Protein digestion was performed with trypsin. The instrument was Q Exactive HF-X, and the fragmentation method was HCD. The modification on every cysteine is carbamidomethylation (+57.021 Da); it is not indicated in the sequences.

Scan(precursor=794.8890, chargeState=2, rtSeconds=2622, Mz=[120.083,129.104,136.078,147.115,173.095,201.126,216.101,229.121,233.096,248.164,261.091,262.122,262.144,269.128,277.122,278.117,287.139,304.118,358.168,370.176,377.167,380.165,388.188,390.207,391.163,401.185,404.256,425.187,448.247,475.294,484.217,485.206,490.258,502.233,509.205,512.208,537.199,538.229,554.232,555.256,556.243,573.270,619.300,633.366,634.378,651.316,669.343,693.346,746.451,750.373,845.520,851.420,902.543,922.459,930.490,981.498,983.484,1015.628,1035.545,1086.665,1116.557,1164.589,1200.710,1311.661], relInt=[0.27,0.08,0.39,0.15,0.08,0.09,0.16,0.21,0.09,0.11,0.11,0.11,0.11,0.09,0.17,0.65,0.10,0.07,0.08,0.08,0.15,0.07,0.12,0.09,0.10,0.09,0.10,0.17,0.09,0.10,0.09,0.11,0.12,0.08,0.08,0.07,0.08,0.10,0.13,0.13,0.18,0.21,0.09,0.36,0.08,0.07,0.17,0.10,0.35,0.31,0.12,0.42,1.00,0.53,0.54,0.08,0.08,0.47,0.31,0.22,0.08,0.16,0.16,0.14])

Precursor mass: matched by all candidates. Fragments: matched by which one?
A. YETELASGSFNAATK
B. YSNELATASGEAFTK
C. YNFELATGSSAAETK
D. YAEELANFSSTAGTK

YNFELATGSSAAETK, option C. The b and y ions that match come to 2 for A, 2 for B, 13 for C and 3 for D.

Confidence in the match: 99%
Interpreted peaks:
ion	m/z
imm(F)	120.083
y1-18	129.104
imm(Y)	136.078
y1	147.115
y2	248.164
b2-17	261.091
b2	278.117
internal FEL	390.207
b3	425.187
y4	448.247
b4	554.232
y7	693.346
y8	750.373
y9	851.420
y10	922.459
y11	1035.545
y12	1164.589
y13	1311.661
Probably mixed in: ATNTNAIGVIGTAGTVK (2+), giving b2 173.095, b3 287.139, b4 388.188, y4 404.256, y5 475.294, b5 502.233, b6 573.270, y7 633.366, y8 746.451, y9 845.520, y10 902.543, y11 1015.628, y12 1086.665, y13 1200.710